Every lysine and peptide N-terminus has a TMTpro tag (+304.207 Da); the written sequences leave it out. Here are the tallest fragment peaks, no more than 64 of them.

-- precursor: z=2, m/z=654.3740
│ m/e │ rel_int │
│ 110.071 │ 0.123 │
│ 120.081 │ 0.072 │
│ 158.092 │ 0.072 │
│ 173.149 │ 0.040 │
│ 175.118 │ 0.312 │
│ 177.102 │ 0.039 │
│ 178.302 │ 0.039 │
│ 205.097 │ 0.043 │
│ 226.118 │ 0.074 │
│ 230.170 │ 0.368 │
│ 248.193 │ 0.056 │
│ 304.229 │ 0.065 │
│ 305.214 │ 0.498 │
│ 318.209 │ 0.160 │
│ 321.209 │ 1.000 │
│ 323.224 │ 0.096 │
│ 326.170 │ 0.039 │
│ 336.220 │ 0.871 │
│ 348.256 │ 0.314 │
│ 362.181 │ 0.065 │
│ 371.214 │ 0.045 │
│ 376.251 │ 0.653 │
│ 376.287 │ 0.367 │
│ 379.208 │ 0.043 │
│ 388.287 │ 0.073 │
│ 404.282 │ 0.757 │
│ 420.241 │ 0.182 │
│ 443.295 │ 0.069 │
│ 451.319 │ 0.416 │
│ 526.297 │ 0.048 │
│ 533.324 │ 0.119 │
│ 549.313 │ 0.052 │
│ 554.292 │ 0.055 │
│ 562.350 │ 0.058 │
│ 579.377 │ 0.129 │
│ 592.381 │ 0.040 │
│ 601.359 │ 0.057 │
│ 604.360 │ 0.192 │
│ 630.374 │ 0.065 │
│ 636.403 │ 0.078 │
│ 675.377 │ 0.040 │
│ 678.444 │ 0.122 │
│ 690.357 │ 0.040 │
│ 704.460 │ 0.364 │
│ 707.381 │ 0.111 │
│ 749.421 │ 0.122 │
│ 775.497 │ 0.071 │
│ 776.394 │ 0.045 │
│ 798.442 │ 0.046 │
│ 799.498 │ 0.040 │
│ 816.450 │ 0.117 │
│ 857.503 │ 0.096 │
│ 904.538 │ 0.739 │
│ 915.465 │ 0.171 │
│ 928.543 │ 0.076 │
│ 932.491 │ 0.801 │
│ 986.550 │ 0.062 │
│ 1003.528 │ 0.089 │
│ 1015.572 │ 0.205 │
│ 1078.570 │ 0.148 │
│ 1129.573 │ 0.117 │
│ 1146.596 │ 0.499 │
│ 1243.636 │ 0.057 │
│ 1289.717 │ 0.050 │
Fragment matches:
- 175.118: y1
- 379.208: y3
- 549.313: y5
- 707.381: y7
- 932.491: y9
- 376.251: b1
- 601.359: b3
- 816.450: b6
- 986.550: b8
- 158.092: y1-NH3
- 362.181: y3-NH3
- 690.357: y7-NH3
- 915.465: y9-NH3
- 798.442: b6-H2O
- 348.256: a1
- 554.292: internal PQGTGL
- 120.081: immonium F
- 305.214: tag ion
Match: APQGTGLGFR (0.99)
PTMs: only the fixed ones; Monoisotopic mass: 1306.7318 Da; Mass error: +1.2 ppm; Bond coverage: 7 of 9; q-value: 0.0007; Protein's organism: Mus musculus; Observed mass: 1306.733 Da; Cleavage: one end was not made by the enzyme

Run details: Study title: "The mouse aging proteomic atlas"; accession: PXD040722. Organism of origin: Mus musculus. Conditions of this sample: strain: C57BL/6J; genotype: wild type; mixed in run: ages 6, 15, 24 and 30 months. The peptides result from digestion with trypsin. Data acquired on Orbitrap Fusion Lumos.